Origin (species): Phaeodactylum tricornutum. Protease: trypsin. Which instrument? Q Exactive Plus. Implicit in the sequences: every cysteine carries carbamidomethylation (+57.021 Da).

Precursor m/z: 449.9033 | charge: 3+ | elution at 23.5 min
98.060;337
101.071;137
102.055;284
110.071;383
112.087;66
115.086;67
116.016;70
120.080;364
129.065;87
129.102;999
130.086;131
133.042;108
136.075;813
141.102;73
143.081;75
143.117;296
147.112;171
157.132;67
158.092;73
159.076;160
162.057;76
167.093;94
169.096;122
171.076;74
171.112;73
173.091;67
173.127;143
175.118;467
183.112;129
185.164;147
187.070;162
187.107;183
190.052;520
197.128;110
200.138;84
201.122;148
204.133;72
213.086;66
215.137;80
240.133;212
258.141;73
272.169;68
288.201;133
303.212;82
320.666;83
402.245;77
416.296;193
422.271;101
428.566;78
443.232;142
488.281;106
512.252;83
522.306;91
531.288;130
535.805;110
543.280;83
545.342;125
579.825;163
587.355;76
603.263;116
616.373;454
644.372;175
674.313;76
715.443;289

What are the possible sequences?
(+42.01)-M(+15.99)DAEKVAELRK [almost certain]

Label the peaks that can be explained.
147.112  y1 +K
303.212  y2 +R
416.296  y3 +L
545.342  y4 +E
616.373  y5 +A
715.443  y6 +V
422.271  y7^2 +K
522.306  y9^2 +AE
579.825  y10^2 +D
190.052  b1 +(+42.01)-M(+15.99)
129.102  y1-H2O
130.086  y1-NH3
200.138  y3-NH3^2
162.057  a1
428.566  p-CH4SO^3
102.055  imm(E)
112.087  imm(R-NH3)
Probably mixed in: RTGQCVLENIR, 3+, precursor 449.24. Ions: y1 175.118, y2 288.201, y3 402.245, b4 443.232, y4 531.288, b5 603.263, y5 644.372